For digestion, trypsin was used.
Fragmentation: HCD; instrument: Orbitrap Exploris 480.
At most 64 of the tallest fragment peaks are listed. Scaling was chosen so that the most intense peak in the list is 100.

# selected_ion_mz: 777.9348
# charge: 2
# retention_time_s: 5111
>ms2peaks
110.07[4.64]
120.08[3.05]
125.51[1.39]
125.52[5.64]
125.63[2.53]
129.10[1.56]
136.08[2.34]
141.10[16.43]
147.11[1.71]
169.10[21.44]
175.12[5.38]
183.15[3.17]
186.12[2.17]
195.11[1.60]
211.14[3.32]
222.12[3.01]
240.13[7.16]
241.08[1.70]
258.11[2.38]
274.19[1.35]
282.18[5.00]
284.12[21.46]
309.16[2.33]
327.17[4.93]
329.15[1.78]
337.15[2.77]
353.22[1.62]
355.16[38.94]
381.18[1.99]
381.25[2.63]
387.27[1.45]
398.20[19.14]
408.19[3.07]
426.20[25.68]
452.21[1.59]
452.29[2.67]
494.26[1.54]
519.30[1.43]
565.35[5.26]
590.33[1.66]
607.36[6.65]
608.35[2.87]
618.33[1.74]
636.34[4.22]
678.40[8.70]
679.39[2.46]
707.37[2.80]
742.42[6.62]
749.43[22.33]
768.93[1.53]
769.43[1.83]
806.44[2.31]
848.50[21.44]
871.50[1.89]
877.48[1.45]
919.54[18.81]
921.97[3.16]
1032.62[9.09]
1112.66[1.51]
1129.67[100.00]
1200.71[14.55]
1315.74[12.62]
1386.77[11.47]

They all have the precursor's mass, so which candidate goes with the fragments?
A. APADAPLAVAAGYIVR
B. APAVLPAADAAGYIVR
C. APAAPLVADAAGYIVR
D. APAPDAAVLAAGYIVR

Choice A (APADAPLAVAAGYIVR).

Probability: 0.99
Marked peaks: 175.12 = y1 +R; 274.19 = y2 +V; 387.27 = y3 +I; 607.36 = y5 +GY; 678.40 = y6 +A; 749.43 = y7 +A; 848.50 = y8 +V; 919.54 = y9 +A; 1032.62 = y10 +L; 1129.67 = y11 +P; 565.35 = y11^2; 1200.71 = y12 +A; 1315.74 = y13 +D; 1386.77 = y14 +A; 742.42 = y15^2 +P; 169.10 = b2 +AP; 240.13 = b3 +A; 355.16 = b4 +D; 426.20 = b5 +A; 636.34 = b7 +PL; 707.37 = b8 +A; 806.44 = b9 +V; 877.48 = b10 +A; 590.33 = y5-17; 222.12 = b3-18; 337.15 = b4-18; 408.19 = b5-18; 618.33 = b7-18; 141.10 = a2; 327.17 = a4; 398.20 = a5; 768.93 = precursor-18^2; 769.43 = precursor-17^2; 183.15 = int(PL-28); 211.14 = int(PL); 258.11 = int(ADA); 282.18 = int(APL); 284.12 = int(PAD); 353.22 = int(APLA); 381.25 = int(PLAV); 452.21 = int(PADAP); 452.29 = int(PLAVA); 136.08 = Imm-Y